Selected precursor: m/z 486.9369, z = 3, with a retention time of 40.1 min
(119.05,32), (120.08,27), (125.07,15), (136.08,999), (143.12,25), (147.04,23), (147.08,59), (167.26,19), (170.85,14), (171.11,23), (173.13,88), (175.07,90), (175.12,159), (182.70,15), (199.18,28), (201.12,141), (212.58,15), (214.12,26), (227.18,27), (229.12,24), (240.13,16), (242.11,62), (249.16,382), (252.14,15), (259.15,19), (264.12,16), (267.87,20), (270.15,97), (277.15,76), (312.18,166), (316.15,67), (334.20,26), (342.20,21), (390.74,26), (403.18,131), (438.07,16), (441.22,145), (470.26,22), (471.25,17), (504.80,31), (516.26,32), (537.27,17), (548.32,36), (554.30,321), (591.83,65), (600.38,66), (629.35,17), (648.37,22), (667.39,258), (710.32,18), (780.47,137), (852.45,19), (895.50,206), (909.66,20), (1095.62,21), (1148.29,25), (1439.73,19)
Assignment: YLSSLDLLLEHR
Estimated confidence: 99%
Also possible: nothing close
Modifications: none
Formula: C66H107N17O20
Monoisotopic mass: 1457.7878 Da
Mass error: +0.7 ppm
Share of listed intensity explained: 84%
Cleavages seen: 11 of 11
Species: Homo sapiens
Residues whose order the peaks leave open: none
Assigned peaks: 136.08 is imm(Y), 147.08 is int SS-CO, 173.13 is int LS-CO, 175.07 is int SS, 175.12 is y1, 199.18 is int LL-CO, 201.12 is int LS, 227.18 is int LL, 229.12 is int LD, 249.16 is a2, 259.15 is b2-H2O, 277.15 is b2, 312.18 is y2, 316.15 is int SLD, 334.20 is y5(2+), 342.20 is int LDL, 390.74 is y6(2+), 403.18 is int SSLD, 441.22 is y3, 504.80 is y8(2+), 537.27 is y4-NH3, 548.32 is y9(2+), 554.30 is y4, 591.83 is y10(2+), 648.37 is y11(2+), 667.39 is y5, 780.47 is y6, 895.50 is y7, 1095.62 is y9

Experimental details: Organism of origin: Homo sapiens. Sample details: run type: fraction series; strain: Hep3B; material: cells; health: hepatocellular carcinoma; method: Q Exactive, data-dependent LC-MS/MS; fraction: fraction 12. Fragmentation was carried out by HCD.